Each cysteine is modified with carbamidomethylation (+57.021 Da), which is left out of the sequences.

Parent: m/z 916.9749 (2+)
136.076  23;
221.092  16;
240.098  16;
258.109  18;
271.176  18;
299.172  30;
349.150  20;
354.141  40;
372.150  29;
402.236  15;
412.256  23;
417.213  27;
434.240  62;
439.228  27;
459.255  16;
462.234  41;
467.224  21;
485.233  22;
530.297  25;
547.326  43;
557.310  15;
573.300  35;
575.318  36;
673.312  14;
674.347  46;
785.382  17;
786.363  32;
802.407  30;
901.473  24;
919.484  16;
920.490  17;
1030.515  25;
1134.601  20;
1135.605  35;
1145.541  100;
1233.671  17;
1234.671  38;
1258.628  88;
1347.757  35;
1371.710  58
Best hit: YGAGLLIDEVQTGGGPTGK
Est. probability: 0.99
PTMs: none; Molecular formula: C80H129N21O28; Theoretical neutral mass: 1831.9316 Da; Matched intensity: 60%; Bond coverage: 12 of 18; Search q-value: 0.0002; Taxon: Psylliodes chrysocephalus; Order taken from the database: Y1-G2, A3-G4, P16-K19
Peaks accounted for: Imm-Y 136.076 | b2 221.092 | int GAGL 299.172 | b4 349.150 | y4 402.236 | a5 434.240 | y5 459.255 | b5 462.234 | a6 547.326 | b6-H2O 557.310 | y7 573.300 | b6 575.318 | y8 674.347 | y9-NH3 785.382 | y9 802.407 | y10 901.473 | y11 1030.515 | y12 1145.541 | y13 1258.628 | y14 1371.710

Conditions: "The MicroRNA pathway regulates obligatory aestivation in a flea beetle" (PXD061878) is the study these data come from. Source organism: Psylliodes chrysocephalus. Whole bodies of four females pooled, urea/thiourea extraction, chloroform/methanol precipitation, trypsin digestion in RapiGest, C18 StageTip cleanup; nano-LC reversed phase on Q Exactive HF, data-dependent top-10 HCD, label-free quantification in MaxQuant. Sample details: material: whole body, adult females (pool of 4). Proteins were digested with trypsin. Fragmentation mode: HCD.